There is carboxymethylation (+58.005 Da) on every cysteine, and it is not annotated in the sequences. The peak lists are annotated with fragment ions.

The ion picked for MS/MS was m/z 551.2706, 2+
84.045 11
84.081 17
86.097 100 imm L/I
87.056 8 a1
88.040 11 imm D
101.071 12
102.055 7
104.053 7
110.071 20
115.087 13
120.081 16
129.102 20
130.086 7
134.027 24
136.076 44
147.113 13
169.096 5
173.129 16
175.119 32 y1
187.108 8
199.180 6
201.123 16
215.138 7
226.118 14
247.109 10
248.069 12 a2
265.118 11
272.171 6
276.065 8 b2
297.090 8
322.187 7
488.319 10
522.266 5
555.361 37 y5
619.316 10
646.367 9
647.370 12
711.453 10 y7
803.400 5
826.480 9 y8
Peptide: NCDGVPALVR - 0.90
PTMs: only the fixed ones
Theoretical neutral mass: 1100.5284 Da
Matched intensity: 37%
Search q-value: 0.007

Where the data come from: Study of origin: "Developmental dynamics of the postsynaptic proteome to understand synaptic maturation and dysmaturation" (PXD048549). The study's record names Callithrix jacchus and Mus musculus. Conditions of this sample: health: normal; time: adult; extract: postsynaptic density fraction. Proteolysis was carried out with trypsin. Fragment spectra were generated by HCD and measured on Q Exactive HF-X.